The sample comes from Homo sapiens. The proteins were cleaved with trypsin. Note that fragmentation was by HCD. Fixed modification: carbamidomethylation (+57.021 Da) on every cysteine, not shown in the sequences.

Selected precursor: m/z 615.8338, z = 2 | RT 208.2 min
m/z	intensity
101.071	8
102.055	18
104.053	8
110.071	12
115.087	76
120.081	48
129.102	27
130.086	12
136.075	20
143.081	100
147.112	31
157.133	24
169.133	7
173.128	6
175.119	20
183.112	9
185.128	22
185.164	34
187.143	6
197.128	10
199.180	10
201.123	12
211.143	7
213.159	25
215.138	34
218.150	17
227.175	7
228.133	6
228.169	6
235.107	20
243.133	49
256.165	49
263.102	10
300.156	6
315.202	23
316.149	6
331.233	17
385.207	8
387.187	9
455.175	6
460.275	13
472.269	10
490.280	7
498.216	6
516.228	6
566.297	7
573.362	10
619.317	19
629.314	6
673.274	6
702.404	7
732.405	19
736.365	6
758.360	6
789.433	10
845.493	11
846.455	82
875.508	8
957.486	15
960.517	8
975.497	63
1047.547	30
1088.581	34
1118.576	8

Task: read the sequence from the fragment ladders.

The neutral mass calculated from the precursor m/z 615.8338 and charge 2+ is 1229.653 Da.

With water plus a proton (19.018) as the starting point, the y ladder from the C-terminus reads:
y1 147.112: +128.094 = K
y2 218.150: +71.038 = A
y3 331.233: +113.083 = L/I
y4 460.275: +129.042 = E
y5 573.362: +113.087 = L/I
y6 702.404: +129.042 = E
y7 789.433: +87.029 = S
y8 846.455: +57.022 = G
y9 975.497: +129.042 = E
y10 1088.581: +113.084 = L/I
MH+ exceeds the last y ion by 142.08, corresponding to a mass that would fit A + A

b fragments, read from the N-terminus, starting with one proton (1.007):
b ion 143.081: +142.074 = a mass that would fit A + A
b ion 256.165: +113.084 = L/I
b ion 385.207: +129.042 = E

Result: [142.074]LEGSELELAK, incomplete where a mass is shown. L is written for L/I.

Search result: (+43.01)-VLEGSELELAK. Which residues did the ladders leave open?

(+43.01)-V weighs 142.074, for the gap of 142.074.
Its calculated mass is 1229.650 Da, and the precursor gives 1229.653.

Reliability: 99%
Fragment annotation: y1 +K at 147.112, y2 +A at 218.150, y3 +L at 331.233, y4 +E at 460.275, y5 +L at 573.362, y6 +E at 702.404, y7 +S at 789.433, y8 +G at 846.455, y9 +E at 975.497, y10 +L at 1088.581, b1 +(+43.01)-V at 143.081, b2 +L at 256.165, b3 +E at 385.207, y1-H2O at 129.102, y1-NH3 at 130.086, y2-NH3 at 201.123, y9-H2O at 957.486, a1 at 115.087, a2 at 228.169, int(LA-CO) at 157.133, int(LA) at 185.128, int(LE-CO) at 215.138, int(LE) at 243.133, int(LEG) at 300.156, int(LEGS) at 387.187, imm E at 102.055